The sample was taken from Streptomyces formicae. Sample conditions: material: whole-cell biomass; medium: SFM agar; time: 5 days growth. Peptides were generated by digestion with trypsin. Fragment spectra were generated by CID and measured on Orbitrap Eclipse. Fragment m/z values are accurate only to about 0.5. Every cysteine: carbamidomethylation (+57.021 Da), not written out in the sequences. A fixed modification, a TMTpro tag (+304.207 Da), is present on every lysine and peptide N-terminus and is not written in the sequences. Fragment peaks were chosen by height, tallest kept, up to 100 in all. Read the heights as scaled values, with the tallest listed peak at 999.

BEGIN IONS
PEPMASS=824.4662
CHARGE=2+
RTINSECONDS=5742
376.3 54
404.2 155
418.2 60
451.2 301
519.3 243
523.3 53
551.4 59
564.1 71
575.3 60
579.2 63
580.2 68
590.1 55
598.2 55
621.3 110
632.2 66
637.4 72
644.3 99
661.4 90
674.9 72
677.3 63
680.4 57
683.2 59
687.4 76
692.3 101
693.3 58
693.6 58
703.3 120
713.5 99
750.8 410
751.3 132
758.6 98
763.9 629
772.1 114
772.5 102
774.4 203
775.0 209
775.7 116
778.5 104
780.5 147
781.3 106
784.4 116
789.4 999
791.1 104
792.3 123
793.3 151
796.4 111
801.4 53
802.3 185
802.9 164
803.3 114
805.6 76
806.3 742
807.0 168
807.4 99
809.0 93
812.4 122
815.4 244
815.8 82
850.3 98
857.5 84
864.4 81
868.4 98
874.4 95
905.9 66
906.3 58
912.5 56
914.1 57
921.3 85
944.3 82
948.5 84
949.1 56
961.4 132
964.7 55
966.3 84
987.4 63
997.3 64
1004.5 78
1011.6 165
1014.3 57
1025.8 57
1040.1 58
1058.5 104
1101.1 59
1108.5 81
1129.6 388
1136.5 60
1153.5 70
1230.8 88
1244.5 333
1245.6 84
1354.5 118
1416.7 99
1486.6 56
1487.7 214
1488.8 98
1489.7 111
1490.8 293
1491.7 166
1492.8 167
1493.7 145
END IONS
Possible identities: {"VDAALTELLGEGR": "90%"}
Molecular formula: C65[13C]7H123N17[15N]2O24
Error: +0.9 ppm
Matched intensity: 18%
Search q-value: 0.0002
Protein: Probable replication restart protein PriA (priA, A0A291Q3T6)
Neutral mass: 1646.918 Da
Residues the ladder does not order: T6-E7, G10-E11, G12-R13
Fragment matches: y(4) (418.2); y(6) (644.3); y(8) (874.4); y(10) (1058.5); y(11) (1129.6); y(12) (1244.5); b(1) (404.2); b(2) (519.3); b(4) (661.4); b(5) (774.4); b(7) (1004.5); b(9) (1230.8); b(11) (1416.7); a(1) (376.3); precursor-H2O 2+ (815.4); y(12) isotope (1245.6)